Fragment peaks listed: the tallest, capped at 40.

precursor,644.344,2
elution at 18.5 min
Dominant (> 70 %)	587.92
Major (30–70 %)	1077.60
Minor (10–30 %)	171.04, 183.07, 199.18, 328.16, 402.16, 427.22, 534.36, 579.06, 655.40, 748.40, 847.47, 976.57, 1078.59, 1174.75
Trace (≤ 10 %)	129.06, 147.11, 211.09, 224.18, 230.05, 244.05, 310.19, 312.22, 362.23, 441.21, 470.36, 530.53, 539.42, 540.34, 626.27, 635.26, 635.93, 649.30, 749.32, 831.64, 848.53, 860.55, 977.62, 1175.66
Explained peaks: y(1)-H2O 129.06 | y(1) 147.11 | a(2) 183.07 | b(2) 211.09 | b(3) 312.22 | y(3) 362.23 | b(4) 441.21 | y(10)-H2O++ 530.53 | y(5) 534.36 | y(10)++ 539.42 | b(5) 540.34 | y(11)-H2O++ 579.06 | y(11)++ 587.92 | precursor-H2O++ 635.26 | y(6) 649.30 | y(7) 748.40 | y(7) iso1 749.32 | y(8) 847.47 | y(8) iso1 848.53 | y(9) 976.57 | y(9) iso1 977.62 | y(10) 1077.60 | y(10) iso1 1078.59 | y(11) 1174.75 | y(11) iso1 1175.66
ID: IPTEVVDGDSKK
ID confidence: 99%
Next best: none
Mods: none
Calculated monoisotopic mass: 1286.6718 Da
Matched intensity: 70%
Backbone bonds with an ion: 9 of 11
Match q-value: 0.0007
Taxon: Mus musculus
Observed mass: 1286.673 Da

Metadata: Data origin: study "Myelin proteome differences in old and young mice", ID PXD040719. The sample under study is from Mus musculus. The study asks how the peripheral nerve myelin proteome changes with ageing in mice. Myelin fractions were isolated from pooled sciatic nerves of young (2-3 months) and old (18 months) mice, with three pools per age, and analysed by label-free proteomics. Experimental condition: strain: C57BL/6J; material: sciatic nerve myelin fraction (pooled nerves); extract: myelin isolated by sucrose gradient ultracentrifugation. Proteolytic enzyme: trypsin. The fragmentation method was HCD, and the measurements were made on Orbitrap Fusion Lumos. The fragment scans are low resolution (about ±0.5 m/z).